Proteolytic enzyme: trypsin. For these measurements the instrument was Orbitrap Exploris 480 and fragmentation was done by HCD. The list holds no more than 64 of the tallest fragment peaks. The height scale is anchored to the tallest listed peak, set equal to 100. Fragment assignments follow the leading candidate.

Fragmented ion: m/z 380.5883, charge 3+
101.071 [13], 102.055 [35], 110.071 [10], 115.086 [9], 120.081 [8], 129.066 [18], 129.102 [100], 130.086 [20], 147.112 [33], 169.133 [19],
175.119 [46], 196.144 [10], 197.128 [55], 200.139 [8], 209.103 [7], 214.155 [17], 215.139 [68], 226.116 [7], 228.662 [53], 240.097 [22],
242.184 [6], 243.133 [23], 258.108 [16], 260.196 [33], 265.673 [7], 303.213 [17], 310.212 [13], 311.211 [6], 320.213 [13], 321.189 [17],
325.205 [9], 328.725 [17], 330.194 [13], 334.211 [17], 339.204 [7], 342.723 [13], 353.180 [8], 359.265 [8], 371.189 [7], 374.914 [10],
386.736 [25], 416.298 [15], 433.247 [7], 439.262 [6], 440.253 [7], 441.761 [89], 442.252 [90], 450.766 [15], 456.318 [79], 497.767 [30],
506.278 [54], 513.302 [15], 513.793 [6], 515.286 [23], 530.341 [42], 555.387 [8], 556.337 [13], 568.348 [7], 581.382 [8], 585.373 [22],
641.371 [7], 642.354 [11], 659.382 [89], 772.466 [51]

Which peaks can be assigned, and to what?
147.112 -> y1 +K, 260.196 -> y2 +L, 359.265 -> y3 +V, 456.318 -> y4 +P, 228.662 -> y4 2+, 555.387 -> y5 +V, 585.373 -> b5, 342.723 -> b6 2+ +V, 129.102 -> y1-H2O, 130.086 -> y1-NH3, 226.116 -> b2-NH3, 339.204 -> b3-NH3, 439.262 -> b4-H2O, 440.253 -> b4-NH3, 568.348 -> b5-NH3, 334.211 -> b6-NH3 2+, 374.914 -> precursor-NH3 3+, 310.212 -> PVL internal

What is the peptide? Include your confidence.
- KNLTKVPVLK: 0.99
Likely interfering peptide: LEQIENLKR (3+), giving 175.119 -> y1, 243.133 -> b2, 303.213 -> y2, 371.189 -> b3, 416.298 -> y3, 530.341 -> y4, 659.382 -> y5, 772.466 -> y6